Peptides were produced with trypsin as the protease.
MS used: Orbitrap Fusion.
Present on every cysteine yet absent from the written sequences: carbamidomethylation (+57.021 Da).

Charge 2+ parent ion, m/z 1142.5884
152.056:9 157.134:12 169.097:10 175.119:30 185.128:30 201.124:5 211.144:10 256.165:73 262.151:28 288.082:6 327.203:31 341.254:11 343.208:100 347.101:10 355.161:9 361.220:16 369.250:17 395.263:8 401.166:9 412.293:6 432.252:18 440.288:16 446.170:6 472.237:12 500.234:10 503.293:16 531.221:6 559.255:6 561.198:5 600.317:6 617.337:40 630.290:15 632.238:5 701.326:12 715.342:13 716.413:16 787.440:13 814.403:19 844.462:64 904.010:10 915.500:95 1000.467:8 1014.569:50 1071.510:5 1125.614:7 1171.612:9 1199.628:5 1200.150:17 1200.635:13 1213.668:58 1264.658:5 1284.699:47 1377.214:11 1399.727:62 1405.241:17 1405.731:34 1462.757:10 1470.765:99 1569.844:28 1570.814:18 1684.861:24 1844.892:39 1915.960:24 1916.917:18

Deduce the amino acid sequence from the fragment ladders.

Neutral precursor mass: 2283.162 Da, from m/z 1142.5884 at charge 2+.

Beginning at water plus a proton (19.018), read the y ions from the C-terminus:
y1 175.119: +156.101 = R
y2 262.151: +87.032 = S
y3 361.220: +99.069 = V
y4 432.252: +71.032 = A
y5 503.293: +71.041 = A
y6 617.337: +114.044 = N
y7 716.413: +99.076 = V
y8 787.440: +71.027 = A
y9 844.462: +57.022 = G
y10 915.500: +71.038 = A
y11 1014.569: +99.069 = V
y13 1213.668: +199.099 = a mass that would fit A + Q
y14 1284.699: +71.031 = A
y15 1399.727: +115.028 = D
y16 1470.765: +71.038 = A
y17 1569.844: +99.079 = V
y18 1684.861: +115.017 = D
y19 1844.892: +160.031 = C(+57.02)
Gap from the last y ion to MH+: 439.28 = a gap, left open

Series: b; read from: N-terminus; start: a proton (1.007):
b2 185.128: +184.121 = a mass that would fit A + L/I
b3 256.165: +71.037 = A
b4 369.250: +113.085 = L/I
b5 440.288: +71.038 = A
b6 600.317: +160.029 = C(+57.02)
b7 715.342: +115.025 = D
b8 814.403: +99.061 = V
b(n) 1000.467: +186.064 = a mass that would fit W, or A + D, or E + G
b(n) 1071.510: +71.043 = A

What the steps support is [184.121 Da]ALACDVADA[199.099 Da]VAGAVNAAVSR; they leave the rest open. Leu and Ile weigh the same, so both are written L.

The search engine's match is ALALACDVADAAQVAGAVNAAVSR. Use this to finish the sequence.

184.121 = AL (calculated 184.121)
199.099 = AQ (calculated 199.096)
Peptide mass: 2283.164 Da (calculated).

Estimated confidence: 99%
Ion assignments: y3-18 (343.208), y16 (1470.765), y10 (915.500), b3 (256.165), y9 (844.462), y15 (1399.727), y13 (1213.668), y11 (1014.569), y14 (1284.699), y6 (617.337), y19 (1844.892), y1 (175.119), b2 (185.128), y2 (262.151), y17 (1569.844), y18 (1684.861), b8 (814.403), y4 (432.252), b4 (369.250), y5 (503.293), y3 (361.220), y7 (716.413), b5 (440.288), y8 (787.440), b7 (715.342), a2 (157.134), a4 (341.254), int. ACD (347.101), int. DVAD (401.166), b10 (1000.467), int. ACDV (446.170), b6 (600.317), a5 (412.293), b11 (1071.510)